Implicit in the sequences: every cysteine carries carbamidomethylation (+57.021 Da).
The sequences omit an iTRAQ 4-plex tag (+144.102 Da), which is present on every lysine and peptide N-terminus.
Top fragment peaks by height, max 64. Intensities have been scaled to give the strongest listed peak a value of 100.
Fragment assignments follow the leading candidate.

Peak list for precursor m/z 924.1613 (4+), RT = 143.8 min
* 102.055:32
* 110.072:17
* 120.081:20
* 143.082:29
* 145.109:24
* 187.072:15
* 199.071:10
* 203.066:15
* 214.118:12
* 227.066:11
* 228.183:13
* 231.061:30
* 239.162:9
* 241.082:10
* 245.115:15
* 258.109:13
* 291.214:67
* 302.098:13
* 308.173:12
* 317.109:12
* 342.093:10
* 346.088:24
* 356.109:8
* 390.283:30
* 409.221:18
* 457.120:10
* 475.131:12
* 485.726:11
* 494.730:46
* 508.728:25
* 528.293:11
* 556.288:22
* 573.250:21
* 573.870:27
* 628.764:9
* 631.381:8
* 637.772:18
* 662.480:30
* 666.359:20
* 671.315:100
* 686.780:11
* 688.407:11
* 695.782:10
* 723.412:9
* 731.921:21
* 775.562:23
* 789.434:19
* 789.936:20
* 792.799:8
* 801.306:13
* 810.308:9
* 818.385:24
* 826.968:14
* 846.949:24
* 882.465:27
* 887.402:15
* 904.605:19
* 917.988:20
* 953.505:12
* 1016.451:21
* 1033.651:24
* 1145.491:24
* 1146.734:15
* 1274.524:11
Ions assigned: 291.214 (y1 +K); 390.283 (y2 +V); 662.480 (y3 +K); 775.562 (y4 +L); 904.605 (y5 +E); 1033.651 (y6 +E); 1146.734 (y7 +L); 573.870 (y7^2); 631.381 (y8^2 +D); 688.407 (y9^2 +N); 731.921 (y10^2 +S); 789.434 (y11^2 +D); 846.949 (y12^2 +D); 882.465 (y13^2 +A); 917.988 (y14^2 +A); 953.505 (y15^2 +A); 308.173 (b1 +Y); 409.221 (b2 +T); 556.288 (b3 +F); 671.315 (b4 +D); 818.385 (b5 +F); 723.412 (y10-NH3^2); 887.402 (b6-H3PO4); 1016.451 (b7-H3PO4); 1145.491 (b8-H3PO4); 1274.524 (b9-H3PO4); 528.293 (a3); 143.082 (int(AA)); 187.072 (int(DA)); 203.066 (int(DS)); 214.118 (int(AAA)); 231.061 (int(DD)); 258.109 (int(DAA)); 302.098 (int(DDA)); 317.109 (int(DSN)); 346.088 (int(DDD)); 475.131 (int(EDDD)); 102.055 (imm(E)); 120.081 (imm(F)); 145.109 (tag ion); 789.936 (y11^2 13C)
First choice: YTFDFS(ph)EEEDDDAAAADDSNDLEELKVK
Probability correct: 99%
Other possibilities: n/a
Molecular formula: C147[13C]9H234N34[15N]3O64P; Calculated monoisotopic mass: 3692.6144 Da; Mass error: +0.5 ppm; Protein's organism: Mus musculus; Residues the ladder does not order: S6-A13

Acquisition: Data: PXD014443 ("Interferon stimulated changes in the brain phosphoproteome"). Organism of origin: Mus musculus. The protease used was trypsin. MS used: Q Exactive.